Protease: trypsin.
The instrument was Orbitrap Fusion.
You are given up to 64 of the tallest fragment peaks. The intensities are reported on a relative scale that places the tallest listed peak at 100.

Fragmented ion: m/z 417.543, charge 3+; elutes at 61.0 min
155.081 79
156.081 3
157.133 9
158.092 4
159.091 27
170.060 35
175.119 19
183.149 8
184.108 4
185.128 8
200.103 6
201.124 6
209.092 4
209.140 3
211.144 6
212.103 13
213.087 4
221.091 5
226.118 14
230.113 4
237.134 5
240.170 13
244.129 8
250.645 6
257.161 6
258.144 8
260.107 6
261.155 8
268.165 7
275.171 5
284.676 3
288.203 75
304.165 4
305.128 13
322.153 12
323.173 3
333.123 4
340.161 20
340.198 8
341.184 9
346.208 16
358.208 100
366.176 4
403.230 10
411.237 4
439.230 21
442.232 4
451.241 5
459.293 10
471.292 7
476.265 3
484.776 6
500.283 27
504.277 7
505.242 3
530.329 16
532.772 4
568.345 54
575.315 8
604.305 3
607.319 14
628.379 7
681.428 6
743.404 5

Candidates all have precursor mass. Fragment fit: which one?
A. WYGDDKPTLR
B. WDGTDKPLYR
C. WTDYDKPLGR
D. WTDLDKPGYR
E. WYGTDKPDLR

Choice E (WYGTDKPDLR). Compare the matched b and y ions: 4 for A, 2 for B, 2 for C, 2 for D and 9 for E.

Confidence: 0.99
Marked peaks:
288.20 y2+
159.09 imm W
500.28 y4+
175.12 y1+
322.15 a2+
403.23 y3+
341.18 int(DKP)
628.38 y5+
250.65 y4++
451.24 y8++
743.40 y6+
158.09 y1-NH3+
442.23 y8-H2O++
532.77 y9++
Likely interfering peptide: TTHVPAIALAQK (3+), giving y2+ 275.17, b3+ 340.16, y3+ 346.21, b4+ 439.23, y4+ 459.29, y5+ 530.33, b6+ 607.32